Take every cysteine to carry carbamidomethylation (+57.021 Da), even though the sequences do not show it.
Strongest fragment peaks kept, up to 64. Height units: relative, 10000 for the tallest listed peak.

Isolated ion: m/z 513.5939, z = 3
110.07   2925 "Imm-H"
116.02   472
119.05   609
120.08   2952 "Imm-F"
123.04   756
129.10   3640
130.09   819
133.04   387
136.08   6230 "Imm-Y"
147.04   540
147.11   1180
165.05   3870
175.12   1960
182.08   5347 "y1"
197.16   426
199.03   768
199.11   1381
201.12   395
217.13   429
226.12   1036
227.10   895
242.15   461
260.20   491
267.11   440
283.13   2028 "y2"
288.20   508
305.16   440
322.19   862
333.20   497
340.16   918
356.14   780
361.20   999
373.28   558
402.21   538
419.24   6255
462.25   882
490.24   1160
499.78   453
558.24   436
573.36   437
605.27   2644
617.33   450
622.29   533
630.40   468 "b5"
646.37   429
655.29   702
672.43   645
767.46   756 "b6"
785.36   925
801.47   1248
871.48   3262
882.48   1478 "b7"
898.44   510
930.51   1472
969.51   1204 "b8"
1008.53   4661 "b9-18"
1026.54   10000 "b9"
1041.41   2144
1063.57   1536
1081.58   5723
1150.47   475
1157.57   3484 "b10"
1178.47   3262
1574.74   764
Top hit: KIQLFHDSGMVTY [99%]
Modified residues: none; Theoretical neutral mass: 1537.7599 Da; Precursor error: -0.0 ppm; Backbone bonds with an ion: 8 of 12; Neutral mass: 1537.760 Da; Peptide ends: one end was not made by the enzyme

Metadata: Conditions of this sample: organism: Treponema phagedenis; material: cell pellet. The proteins underwent trypsin digestion. MS/MS acquired on Q Exactive.